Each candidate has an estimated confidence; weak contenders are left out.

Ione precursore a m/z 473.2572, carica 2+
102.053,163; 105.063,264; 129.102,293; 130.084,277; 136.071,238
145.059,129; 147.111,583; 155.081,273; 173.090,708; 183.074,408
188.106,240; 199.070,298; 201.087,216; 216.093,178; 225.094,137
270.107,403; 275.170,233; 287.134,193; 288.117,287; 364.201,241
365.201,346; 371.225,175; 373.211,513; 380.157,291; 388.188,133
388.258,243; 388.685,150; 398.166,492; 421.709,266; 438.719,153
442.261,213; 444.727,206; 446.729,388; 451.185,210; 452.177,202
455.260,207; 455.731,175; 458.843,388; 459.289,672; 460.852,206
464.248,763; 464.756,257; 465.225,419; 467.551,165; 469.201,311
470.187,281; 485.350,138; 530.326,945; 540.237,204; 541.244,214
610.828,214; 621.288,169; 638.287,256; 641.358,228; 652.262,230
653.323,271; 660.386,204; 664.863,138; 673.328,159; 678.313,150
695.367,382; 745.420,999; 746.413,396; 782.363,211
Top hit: EASQAALQK
Est. probability: 90%
Calculated monoisotopic mass: 944.4927 Da
Precursor mass error: +7.5 ppm
Organism: Homo sapiens
Observed mass: 944.500 Da
Stretches of unproven order: E1-A2
Fragment ions:
147.111	y1
275.170	y2
388.258	y3
459.289	y4
530.326	y5
745.420	y7
373.211	y7++
201.087	b2
288.117	b3
129.102	y1-H2O
130.084	y1-NH3
371.225	y3-NH3
442.261	y4-NH3
641.358	y6-NH3
364.201	y7-H2O++
183.074	b2-H2O
270.107	b3-H2O
398.166	b4-H2O
469.201	b5-H2O
470.187	b5-NH3
540.237	b6-H2O
653.323	b7-H2O
782.363	b8-NH3
102.053	a1
173.090	a2
464.248	precursor-H2O++
287.134	internal ASQ

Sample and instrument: Sample species: Homo sapiens. Experimental condition: strain: HepaRG; material: differentiated HepaRG cells. For digestion, trypsin was used. What were the spectra measured on? 6550 iFunnel Q-TOF LC/MS.